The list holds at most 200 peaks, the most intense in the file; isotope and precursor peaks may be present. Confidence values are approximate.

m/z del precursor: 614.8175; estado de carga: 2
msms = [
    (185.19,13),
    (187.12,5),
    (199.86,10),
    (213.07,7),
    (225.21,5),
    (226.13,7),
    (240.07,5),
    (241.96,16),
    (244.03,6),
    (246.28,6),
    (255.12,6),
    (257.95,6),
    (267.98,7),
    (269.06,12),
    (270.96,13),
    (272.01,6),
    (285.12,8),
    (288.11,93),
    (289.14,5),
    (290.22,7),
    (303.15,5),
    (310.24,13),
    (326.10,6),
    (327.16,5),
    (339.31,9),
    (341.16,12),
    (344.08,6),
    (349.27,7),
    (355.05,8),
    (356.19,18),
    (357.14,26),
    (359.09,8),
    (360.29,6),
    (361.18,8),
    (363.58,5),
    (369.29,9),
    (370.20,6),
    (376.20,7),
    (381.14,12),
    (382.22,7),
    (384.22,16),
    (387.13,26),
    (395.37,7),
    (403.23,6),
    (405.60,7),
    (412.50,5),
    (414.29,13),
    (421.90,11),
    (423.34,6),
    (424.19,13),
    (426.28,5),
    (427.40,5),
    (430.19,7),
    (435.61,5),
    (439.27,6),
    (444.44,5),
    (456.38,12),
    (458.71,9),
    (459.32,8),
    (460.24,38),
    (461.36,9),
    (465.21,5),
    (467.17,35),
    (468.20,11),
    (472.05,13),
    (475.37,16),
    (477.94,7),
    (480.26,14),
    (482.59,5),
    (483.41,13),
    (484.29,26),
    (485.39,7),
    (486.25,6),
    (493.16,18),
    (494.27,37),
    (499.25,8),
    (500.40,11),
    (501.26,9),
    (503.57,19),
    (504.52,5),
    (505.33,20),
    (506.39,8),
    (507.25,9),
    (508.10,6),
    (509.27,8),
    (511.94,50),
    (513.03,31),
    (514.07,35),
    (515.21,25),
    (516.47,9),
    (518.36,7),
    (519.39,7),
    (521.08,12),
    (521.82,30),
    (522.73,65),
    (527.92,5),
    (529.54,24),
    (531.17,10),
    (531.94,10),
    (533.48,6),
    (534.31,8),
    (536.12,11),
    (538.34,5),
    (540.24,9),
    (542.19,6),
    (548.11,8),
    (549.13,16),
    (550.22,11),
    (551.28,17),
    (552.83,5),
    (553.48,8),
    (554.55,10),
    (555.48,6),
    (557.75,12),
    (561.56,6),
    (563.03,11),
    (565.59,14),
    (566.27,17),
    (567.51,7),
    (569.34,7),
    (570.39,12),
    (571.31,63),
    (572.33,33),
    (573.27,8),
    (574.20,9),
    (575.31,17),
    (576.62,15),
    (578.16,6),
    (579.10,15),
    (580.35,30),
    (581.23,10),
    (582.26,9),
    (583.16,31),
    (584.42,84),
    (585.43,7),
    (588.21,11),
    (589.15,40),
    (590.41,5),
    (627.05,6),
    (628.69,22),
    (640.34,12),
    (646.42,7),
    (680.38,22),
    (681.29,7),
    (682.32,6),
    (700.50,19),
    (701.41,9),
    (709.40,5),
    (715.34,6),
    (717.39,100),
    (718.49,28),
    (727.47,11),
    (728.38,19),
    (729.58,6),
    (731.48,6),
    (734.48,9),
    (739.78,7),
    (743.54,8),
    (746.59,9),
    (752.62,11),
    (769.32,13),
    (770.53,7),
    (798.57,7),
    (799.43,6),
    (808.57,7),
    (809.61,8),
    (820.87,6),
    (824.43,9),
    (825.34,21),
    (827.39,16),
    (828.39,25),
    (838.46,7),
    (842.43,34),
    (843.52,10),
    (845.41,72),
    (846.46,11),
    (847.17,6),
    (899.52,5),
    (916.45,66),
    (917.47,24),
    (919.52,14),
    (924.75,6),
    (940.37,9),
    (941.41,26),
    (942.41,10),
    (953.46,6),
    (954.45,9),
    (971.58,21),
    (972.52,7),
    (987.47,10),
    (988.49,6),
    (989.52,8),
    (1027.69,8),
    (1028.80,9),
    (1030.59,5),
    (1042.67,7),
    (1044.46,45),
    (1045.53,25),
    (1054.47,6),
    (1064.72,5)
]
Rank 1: AIGAAQQEGDLR 99%
Monoisotopic mass: 1227.6208 Da
Explained intensity: 32%
Bond coverage: 10 of 11
Observed mass: 1227.620 Da
Order not fixed by the main ion series: A1-I2
Peak identities: 185.19: b_2, 285.12: a_4, 288.11: y_2, 356.19: a_5, 384.22: b_5, 403.23: y_3, 460.24: y_4, 461.36: y_4 isotope, 494.27: y_9^2+ or b_6-H2O, 522.73: y_10^2+, 571.31: y_5-H2O, 589.15: y_5, 640.34: b_7, 717.39: y_6, 718.49: y_6 isotope, 769.32: b_8, 827.39: y_7-H2O, 828.39: y_7-NH3, 845.41: y_7, 846.46: y_7 isotope, 916.45: y_8, 917.47: y_8 isotope, 941.41: b_10, 942.41: b_10 isotope, 987.47: y_9, 988.49: y_9 isotope, 1044.46: y_10, 1045.53: y_10 isotope, 1054.47: b_11

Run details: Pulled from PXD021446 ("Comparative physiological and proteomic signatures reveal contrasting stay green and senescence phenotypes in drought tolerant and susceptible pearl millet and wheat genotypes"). Species in the dataset: Triticum aestivum and [Pennisetum] glaucum subsp. monodii. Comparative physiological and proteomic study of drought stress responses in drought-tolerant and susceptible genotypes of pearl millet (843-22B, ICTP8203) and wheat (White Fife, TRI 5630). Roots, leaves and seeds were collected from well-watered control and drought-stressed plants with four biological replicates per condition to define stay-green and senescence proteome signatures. Conditions of this sample: extract: total protein, SDS-PAGE pre-fractionated, in-gel tryptic digest. Digestion was done with trypsin. Mass spectrometer LTQ Orbitrap Elite, fragmentation CID. Fragment m/z values are accurate only to about 0.5.